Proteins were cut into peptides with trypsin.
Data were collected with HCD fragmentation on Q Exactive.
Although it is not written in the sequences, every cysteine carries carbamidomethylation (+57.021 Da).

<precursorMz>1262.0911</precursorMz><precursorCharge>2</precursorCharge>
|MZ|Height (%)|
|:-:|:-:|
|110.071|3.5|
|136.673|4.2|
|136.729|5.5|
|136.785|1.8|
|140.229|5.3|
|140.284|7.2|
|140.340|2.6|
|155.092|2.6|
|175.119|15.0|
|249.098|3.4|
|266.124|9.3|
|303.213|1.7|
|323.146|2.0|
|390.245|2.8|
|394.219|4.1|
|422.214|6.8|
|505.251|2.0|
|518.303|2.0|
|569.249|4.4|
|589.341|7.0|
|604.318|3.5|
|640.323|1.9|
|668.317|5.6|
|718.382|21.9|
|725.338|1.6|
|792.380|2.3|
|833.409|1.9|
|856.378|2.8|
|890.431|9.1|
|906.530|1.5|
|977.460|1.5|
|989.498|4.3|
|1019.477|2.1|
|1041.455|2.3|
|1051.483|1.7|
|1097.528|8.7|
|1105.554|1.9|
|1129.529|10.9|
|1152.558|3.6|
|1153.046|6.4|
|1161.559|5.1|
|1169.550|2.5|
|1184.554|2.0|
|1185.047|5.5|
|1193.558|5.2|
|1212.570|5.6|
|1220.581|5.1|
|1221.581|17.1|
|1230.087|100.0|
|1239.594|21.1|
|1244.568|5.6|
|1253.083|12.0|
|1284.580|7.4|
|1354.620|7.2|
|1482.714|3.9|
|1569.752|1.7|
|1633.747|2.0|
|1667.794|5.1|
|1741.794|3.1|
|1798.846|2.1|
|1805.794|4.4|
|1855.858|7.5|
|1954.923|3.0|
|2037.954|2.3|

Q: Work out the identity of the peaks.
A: 110.071 = immonium H | 175.119 = y1 | 249.098 = b2-NH3 | 266.124 = b2 | 303.213 = y2 | 323.146 = b3 | 390.245 = y3 | 394.219 = a4 | 422.214 = b4 | 505.251 = b5-CH4SO | 518.303 = y4 | 569.249 = b5 | 589.341 = y5 | 604.318 = b6-CH4SO | 640.323 = a6 | 668.317 = b6 | 718.382 = y6 | 725.338 = b7 | 792.380 = b8-CH4SO | 833.409 = y7 | 856.378 = b8 | 890.431 = y8 | 977.460 = b10-CH4SO | 989.498 = y9 | 1041.455 = b10 | 1051.483 = y19^2 | 1097.528 = y21-CH4SO^2 | 1105.554 = b11-CH4SO | 1129.529 = y21^2 | 1152.558 = y10 | 1161.559 = y22-CH4SO^2 | 1169.550 = b11 | 1184.554 = y22-H2O^2 | 1185.047 = y22-NH3^2 | 1193.558 = y22^2 | 1220.581 = b12-CH4SO | 1221.581 = y11-H2O | 1230.087 = prec-CH4SO^2 | 1239.594 = y11 | 1253.083 = prec-H2O^2 | 1284.580 = b12 | 1354.620 = y12 | 1482.714 = y13 | 1569.752 = b15-CH4SO | 1633.747 = b15 | 1667.794 = y15 | 1741.794 = b17-CH4SO | 1798.846 = y16 | 1805.794 = b17 | 1855.858 = y17 | 1954.923 = y18 | 2037.954 = y19-CH4SO

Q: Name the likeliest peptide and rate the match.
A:
1. HQGVM(ox)VGMGQKDSYVGDEAQSKR, probability 99%

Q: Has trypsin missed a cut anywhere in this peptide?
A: After K11 and K22; 2 in total.

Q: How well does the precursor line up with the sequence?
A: Error +1.4 ppm vs. calculated m/z 1262.0894.

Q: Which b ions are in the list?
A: b2, b3, b4, b5, b6, b7, b8, b10, b11, b12, b15 and b17.

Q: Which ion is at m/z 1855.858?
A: m/z 1855.858 is y17: the last 17 residues (GMGQKDSYVGDEAQSKR), charge 1+.